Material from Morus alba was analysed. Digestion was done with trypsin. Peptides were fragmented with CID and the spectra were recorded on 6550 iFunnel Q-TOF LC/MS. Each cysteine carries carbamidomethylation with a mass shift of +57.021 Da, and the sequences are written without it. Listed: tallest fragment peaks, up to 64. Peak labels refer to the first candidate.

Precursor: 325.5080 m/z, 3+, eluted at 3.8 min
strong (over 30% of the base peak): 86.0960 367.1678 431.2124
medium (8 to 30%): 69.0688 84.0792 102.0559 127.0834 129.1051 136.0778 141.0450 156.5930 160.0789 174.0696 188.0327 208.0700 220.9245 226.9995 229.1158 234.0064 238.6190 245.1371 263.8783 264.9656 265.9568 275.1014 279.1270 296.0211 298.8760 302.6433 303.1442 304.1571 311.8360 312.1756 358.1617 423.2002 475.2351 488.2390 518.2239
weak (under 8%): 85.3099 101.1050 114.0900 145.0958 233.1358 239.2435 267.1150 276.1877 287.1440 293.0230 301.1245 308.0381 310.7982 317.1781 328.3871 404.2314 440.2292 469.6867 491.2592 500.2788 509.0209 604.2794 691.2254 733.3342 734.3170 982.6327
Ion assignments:
  312.1756 y2 +HR
  156.5930 y2++
  475.2351 y3 +Y
  604.2794 y4 +E
  302.6433 y4++
  733.3342 y5 +E
  367.1678 y5++
  431.2124 y6++ +K
  500.2788 b4
  358.1617 y5-H2O++
  84.0792 K-NH3 immonium
  86.0960 L/I immonium
  102.0559 E immonium
  136.0778 Y immonium
Candidates:
1. IKEEYHR, almost certain
Modifications: none
Theoretical neutral mass: 973.4981 Da
Mass error: +4.1 ppm
Bond coverage: 5 of 6
Observed mass: 973.502 Da
Order not fixed by the main ion series: H6-R7